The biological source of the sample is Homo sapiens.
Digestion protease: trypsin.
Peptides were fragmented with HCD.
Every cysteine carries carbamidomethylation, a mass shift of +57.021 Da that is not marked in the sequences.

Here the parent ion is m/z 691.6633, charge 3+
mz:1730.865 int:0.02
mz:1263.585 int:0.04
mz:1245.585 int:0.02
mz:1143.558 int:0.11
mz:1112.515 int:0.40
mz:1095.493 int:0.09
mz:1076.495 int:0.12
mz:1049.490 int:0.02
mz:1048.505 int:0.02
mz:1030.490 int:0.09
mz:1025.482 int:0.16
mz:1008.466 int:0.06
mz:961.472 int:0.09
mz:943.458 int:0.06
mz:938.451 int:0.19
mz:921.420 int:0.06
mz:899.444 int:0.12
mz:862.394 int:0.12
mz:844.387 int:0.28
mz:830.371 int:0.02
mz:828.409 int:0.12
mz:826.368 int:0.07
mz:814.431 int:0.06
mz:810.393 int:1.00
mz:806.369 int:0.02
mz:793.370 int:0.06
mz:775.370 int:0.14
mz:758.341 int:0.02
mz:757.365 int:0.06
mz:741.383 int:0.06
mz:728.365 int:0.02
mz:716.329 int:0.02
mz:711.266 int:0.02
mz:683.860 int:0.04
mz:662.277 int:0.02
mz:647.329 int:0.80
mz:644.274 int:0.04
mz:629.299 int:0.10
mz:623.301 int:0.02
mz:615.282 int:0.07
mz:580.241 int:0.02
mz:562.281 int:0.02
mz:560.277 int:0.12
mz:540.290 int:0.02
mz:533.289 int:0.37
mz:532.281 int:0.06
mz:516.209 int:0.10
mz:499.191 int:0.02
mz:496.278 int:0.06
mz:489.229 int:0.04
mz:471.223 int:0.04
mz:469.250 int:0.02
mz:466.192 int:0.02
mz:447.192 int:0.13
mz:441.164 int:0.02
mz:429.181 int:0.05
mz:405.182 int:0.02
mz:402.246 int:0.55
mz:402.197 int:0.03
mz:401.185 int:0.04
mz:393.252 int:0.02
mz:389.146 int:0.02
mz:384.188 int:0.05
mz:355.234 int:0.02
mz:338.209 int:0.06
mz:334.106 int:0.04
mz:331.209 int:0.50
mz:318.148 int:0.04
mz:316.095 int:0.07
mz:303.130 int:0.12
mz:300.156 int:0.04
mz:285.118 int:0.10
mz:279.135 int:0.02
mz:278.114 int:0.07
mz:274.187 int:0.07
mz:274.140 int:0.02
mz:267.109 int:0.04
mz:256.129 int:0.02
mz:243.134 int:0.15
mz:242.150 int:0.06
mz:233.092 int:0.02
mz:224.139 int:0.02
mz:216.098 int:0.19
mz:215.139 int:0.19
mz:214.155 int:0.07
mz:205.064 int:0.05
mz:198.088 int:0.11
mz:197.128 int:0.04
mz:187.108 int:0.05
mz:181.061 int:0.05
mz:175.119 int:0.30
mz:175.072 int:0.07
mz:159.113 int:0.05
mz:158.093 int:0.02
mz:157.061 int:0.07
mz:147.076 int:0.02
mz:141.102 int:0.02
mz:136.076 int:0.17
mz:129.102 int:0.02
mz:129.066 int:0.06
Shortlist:
* LEGM[Oxidation]LSQSVSSQYNMAGVR | 99%
Modifications: oxidation on M4
Error: +0.7 ppm
Taxon: Homo sapiens
Stretches of unproven order: L1-E2, S6-Q7
Fragment annotation: 175.119 y1, 274.187 y2, 331.209 y3, 402.246 y4, 533.289 y5, 647.329 y6, 810.393 y7, 938.451 y8, 1025.482 y9, 1112.515 y10, 757.365 y14++, 243.134 b2, 300.156 b3, 447.192 b4, 560.277 b5, 775.370 b7, 862.394 b8, 961.472 b9, 1048.505 b10, 1263.585 b12, 158.093 y1-NH3, 793.370 y7-NH3, 921.420 y8-NH3, 1008.466 y9-NH3, 1095.493 y10-NH3, 429.181 b4-H2O, 496.278 b5-CH4SO, 629.299 b6-H2O, 758.341 b7-NH3, 844.387 b8-H2O, 943.458 b9-H2O, 1030.490 b10-H2O, 1245.585 b12-H2O, 215.139 a2, 532.281 a5, 129.066 int. AG, 147.076 int. SS-CO, 157.061 int. SS-H2O, 159.113 int. SV-CO, 175.072 int. SS, 187.108 int. SV, 198.088 int. SQ-H2O, 205.064 int. GM[Oxidation], 216.098 int. SQ, 256.129 int. SVS-H2O, 274.140 int. SVS, 278.114 int. YN, 285.118 int. SQS-H2O, 303.130 int. SQS, 316.095 int. EGM[Oxidation]-H2O, 318.148 int. GM[Oxidation]L, 334.106 int. EGM[Oxidation], 402.197 int. SQSV, 405.182 int. GM[Oxidation]LS, 466.192 int. SSQY, 136.076 Y immonium